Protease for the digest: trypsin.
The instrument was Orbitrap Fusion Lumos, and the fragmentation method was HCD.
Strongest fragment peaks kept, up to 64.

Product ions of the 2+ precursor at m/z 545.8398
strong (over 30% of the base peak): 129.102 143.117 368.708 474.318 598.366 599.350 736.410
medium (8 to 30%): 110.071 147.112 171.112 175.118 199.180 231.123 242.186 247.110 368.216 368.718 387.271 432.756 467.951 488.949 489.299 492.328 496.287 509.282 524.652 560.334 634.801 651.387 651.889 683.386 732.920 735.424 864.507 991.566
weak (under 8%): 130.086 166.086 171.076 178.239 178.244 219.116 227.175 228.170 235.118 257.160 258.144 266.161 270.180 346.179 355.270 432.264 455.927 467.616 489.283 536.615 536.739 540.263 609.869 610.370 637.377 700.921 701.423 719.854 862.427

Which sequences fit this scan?
LLKHPN[+0.9840]IVR [0.95]

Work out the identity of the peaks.
immonium H 110.071, y1 175.118, a2 199.180, b2 227.175, y2-NH3 257.160, b3 355.270, y6++ 368.708, y3 387.271, y7++ 432.756, b4-H2O 474.318, y8++ 489.299, b4 492.328, y5 599.350, y6 736.410, y7 864.507

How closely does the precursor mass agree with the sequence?
Calculated m/z: 545.8402; error: -0.7 ppm.

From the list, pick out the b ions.
b2, b3 and b4.

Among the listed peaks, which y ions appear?
y1, y3, y5, y6, y7 and y8.